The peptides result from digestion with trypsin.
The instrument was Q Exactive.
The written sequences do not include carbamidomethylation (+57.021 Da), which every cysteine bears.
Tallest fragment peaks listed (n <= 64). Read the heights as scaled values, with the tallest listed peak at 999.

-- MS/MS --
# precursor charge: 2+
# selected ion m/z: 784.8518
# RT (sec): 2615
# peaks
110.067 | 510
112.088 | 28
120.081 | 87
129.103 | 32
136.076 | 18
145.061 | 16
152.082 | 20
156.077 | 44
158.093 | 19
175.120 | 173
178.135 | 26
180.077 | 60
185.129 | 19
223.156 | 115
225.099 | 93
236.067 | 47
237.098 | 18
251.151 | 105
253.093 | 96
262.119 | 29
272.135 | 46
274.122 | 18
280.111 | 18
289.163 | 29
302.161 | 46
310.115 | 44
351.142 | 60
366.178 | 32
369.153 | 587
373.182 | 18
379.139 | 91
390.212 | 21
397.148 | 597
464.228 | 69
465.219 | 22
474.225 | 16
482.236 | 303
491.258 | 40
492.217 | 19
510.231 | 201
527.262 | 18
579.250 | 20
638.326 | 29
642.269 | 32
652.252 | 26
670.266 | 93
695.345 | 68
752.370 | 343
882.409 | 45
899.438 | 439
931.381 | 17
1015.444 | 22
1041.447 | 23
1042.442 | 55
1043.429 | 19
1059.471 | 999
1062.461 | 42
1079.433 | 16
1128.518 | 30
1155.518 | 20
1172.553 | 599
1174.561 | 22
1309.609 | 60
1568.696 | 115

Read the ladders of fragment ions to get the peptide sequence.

The 2+ precursor ion, m/z 784.8518, has neutral mass 1567.689 Da.

The y series is read from the C-terminus and starts from water plus a proton (19.018):
y1 175.120: +156.102 = R
y2 289.163: +114.043 = N
y3 390.212: +101.049 = T
y4 491.258: +101.046 = T
y5 638.326: +147.068 = F
y6 695.345: +57.019 = G
y7 752.370: +57.025 = G
y8 899.438: +147.068 = F
y9 1059.471: +160.033 = C(+57.02)
y10 1172.553: +113.082 = L/I
y11 1309.609: +137.056 = H
Remainder from the last y ion to MH+: 259.09 = a gap (could be C(+57.02) + V, or M + Q, in either order)

b ladder as read from the N-terminus, with a proton (1.007) as the base:
b2 145.061: +144.054 = a gap (could be G + S, in either order)
b4 397.148: +252.087 = a gap (could be D + H, in either order)
b5 510.231: +113.083 = L/I
b6 670.266: +160.035 = C(+57.02)
b? 931.381: +261.115 = a gap (could be F + N, in either order)

b 145.061 plus y 1309.609 differs from the neutral mass plus two protons by 115.03 = D

Putting the steps together: <144.054>DHLCFGGFTTNR. This is not a full sequence. Leu and Ile weigh the same, so both are written L.

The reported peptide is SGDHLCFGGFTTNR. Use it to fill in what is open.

The gap of 144.054 is SG, calculated 144.053.
Total: 1567.684 Da calculated, 1567.689 Da from the precursor.

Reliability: firm
Fragment matches: 175.120: y(1)+; 289.163: y(2)+; 390.212: y(3)+; 491.258: y(4)+; 638.326: y(5)+; 695.345: y(6)+; 752.370: y(7)+; 899.438: y(8)+; 1059.471: y(9)+; 1172.553: y(10)+; 1309.609: y(11)+; 145.061: b(2)+; 397.148: b(4)+; 510.231: b(5)+; 670.266: b(6)+; 931.381: b(9)+; 158.093: y(1)-NH3+; 272.135: y(2)-NH3+; 373.182: y(3)-NH3+; 882.409: y(8)-NH3+; 1042.442: y(9)-NH3+; 1155.518: y(10)-NH3+; 379.139: b(4)-H2O+; 492.217: b(5)-H2O+; 652.252: b(6)-H2O+; 369.153: a(4)+; 482.236: a(5)+; 642.269: a(6)+; 1568.696: prec+; 223.156: HL-CO internal; 225.099: DH-CO internal; 251.151: HL internal; 253.093: DH internal; 262.119: FGG internal; 274.122: LC internal; 310.115: GDH internal; 366.178: DHL internal; 112.088: Imm-R-NH3; 120.081: Imm-F